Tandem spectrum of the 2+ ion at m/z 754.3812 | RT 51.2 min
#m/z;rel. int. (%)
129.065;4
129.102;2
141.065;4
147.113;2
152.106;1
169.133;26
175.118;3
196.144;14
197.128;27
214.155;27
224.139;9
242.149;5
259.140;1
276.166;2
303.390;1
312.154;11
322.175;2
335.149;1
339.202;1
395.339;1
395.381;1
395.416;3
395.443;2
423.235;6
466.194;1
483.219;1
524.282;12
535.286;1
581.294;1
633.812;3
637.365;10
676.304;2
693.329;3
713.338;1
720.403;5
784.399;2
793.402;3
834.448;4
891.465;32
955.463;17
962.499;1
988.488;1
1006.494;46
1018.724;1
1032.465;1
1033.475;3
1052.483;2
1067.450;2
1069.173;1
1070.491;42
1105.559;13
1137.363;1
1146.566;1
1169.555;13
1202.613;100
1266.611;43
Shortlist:
1. QLPVDGNM(+15.99)ITFTR (0.99)
Modified residues: oxidation on M8 | Formula: C65H106N18O21S | Theoretical neutral mass: 1506.7501 Da | Explained intensity: 78% | Bond coverage: 10 of 12 | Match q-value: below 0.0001 | Order not shown by the fragments: Q1-L2, G6-N7
Peak assignments: y1 175.12, a2 214.16, b2-H2O 224.14, b2 242.15, y2-NH3 259.14, y2 276.17, PVD internal 312.15, b3-NH3 322.18, b3 339.20, y3 423.24, PVDGN internal 483.22, y4 524.28, b5-H2O 535.29, y11++ 633.81, y5 637.37, y6-CH4SO 720.40, y6 784.40, y7-CH4SO 834.45, y8-CH4SO 891.47, y8 955.46, y9-CH4SO 1006.49, y9-H2O 1052.48, y9 1070.49, y10-CH4SO 1105.56, y10 1169.56, y11-CH4SO 1202.61, y11 1266.61

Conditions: Taxon: Schistosoma mansoni. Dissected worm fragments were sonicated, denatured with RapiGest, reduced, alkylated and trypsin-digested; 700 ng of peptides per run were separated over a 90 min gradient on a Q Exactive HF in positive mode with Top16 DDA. The peptides come from proteins digested with trypsin. Acquisition was done on Q Exactive HF.